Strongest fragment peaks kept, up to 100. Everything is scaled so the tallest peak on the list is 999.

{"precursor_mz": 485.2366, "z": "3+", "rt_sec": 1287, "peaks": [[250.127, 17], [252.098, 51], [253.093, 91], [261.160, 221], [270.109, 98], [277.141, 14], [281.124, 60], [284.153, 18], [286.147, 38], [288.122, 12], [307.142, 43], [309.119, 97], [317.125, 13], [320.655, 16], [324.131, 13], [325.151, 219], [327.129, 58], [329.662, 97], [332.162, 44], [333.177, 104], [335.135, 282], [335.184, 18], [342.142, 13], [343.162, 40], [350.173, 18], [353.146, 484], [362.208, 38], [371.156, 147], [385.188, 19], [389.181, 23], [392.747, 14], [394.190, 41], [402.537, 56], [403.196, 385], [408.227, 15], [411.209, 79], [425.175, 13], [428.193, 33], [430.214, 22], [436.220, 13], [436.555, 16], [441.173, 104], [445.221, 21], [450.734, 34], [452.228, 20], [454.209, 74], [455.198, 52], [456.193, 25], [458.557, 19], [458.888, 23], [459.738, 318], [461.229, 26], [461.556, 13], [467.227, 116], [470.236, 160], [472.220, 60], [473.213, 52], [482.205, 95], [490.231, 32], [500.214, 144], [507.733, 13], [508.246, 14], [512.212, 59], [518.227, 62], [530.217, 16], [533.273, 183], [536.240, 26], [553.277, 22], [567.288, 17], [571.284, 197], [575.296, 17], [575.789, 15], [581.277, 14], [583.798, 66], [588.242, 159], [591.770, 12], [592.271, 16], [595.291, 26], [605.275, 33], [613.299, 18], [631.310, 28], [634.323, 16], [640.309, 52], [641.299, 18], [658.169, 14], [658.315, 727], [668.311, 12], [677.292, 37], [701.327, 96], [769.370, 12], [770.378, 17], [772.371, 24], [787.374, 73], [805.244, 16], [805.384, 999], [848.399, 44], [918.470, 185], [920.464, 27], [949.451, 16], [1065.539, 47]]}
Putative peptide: EGTTFIFSTHDAK
Confidence: 99%
Alternative assignments: none found
Modified residues: none | Chemical formula: C65H96N16O22 | Calculated monoisotopic mass: 1452.6885 Da | Precursor error: -0.4 ppm | Matched intensity: 60% | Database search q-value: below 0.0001 | Protein match: ABC transporter, ATP-binding protein (MXAN_2430, Q1D9M3) | Protein positions: 201-213 | Protein's organism: Myxococcus xanthus | Neutral mass: 1452.688 Da
Ions assigned:
333.18  y3+
470.24  y4+
571.28  y5+
286.15  y5++
658.32  y6+
329.66  y6++
805.38  y7+
403.20  y7++
918.47  y8+
459.74  y8++
1065.54  y9+
533.27  y9++
583.80  y10++
634.32  y11++
288.12  b3+
536.24  b5+
452.23  y4-H2O+
553.28  y5-H2O+
277.14  y5-H2O++
640.31  y6-H2O+
320.66  y6-H2O++
787.37  y7-H2O+
394.19  y7-H2O++
450.73  y8-H2O++
270.11  b3-H2O+
371.16  b4-H2O+
518.23  b5-H2O+
631.31  b6-H2O+
253.09  int(HD)
261.16  int(FI)
324.13  int(HDA)
332.16  int(TTF-H2O)
350.17  int(TTF)
362.21  int(TFI)
408.23  int(FIF)
441.17  int(STHD)
473.21  int(FSTH)

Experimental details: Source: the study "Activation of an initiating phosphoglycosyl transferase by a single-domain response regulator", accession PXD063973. In terms of species, the sample is from Myxococcus xanthus DK 1622. Digestion was done with trypsin. Run on Orbitrap Exploris 480, fragmented with HCD.